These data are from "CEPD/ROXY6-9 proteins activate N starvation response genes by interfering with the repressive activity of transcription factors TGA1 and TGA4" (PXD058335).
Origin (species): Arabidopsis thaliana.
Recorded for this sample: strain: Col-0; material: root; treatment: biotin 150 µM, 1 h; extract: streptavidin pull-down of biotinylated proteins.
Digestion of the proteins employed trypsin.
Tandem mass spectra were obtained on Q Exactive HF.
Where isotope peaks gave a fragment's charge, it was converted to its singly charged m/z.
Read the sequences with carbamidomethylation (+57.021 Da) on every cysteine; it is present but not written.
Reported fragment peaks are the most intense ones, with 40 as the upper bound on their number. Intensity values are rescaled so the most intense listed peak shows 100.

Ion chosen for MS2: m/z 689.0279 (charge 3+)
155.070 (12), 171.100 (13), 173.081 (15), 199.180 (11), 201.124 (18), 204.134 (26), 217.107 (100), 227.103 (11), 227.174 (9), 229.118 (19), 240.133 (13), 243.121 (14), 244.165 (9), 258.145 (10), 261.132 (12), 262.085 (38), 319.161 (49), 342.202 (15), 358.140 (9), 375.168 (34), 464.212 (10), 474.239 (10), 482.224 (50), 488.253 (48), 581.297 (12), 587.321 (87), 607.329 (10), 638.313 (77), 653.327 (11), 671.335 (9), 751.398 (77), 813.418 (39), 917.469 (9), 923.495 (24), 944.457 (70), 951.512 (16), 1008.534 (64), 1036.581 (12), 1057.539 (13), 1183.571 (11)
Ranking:
- NM(+15.99)IIVPEMIGSIIGVYN(+0.98)GK: firm
Modified residues: oxidation on M2 and deamidation on N17
Monoisotopic mass: 2064.0635 Da
Error: -0.8 ppm
Backbone bonds with an ion: 14 of 18
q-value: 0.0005
Stretches of unproven order: N1-M2, P6-E7, S11-I12, G18-K19
Identified fragments: 199.180 -> internal II-CO, 201.124 -> internal SI, 204.134 -> y2, 227.103 -> internal PE, 227.174 -> internal II, 240.133 -> internal IGS-H2O, 258.145 -> internal IGS, 262.085 -> b2, 319.161 -> y3, 358.140 -> b3-NH3, 375.168 -> b3, 464.212 -> y4-H2O, 482.224 -> y4, 488.253 -> b4, 581.297 -> y5, 587.321 -> b5, 638.313 -> y6, 751.398 -> y7, 813.418 -> b7, 944.457 -> b8, 951.512 -> y9, 1008.534 -> y10, 1057.539 -> b9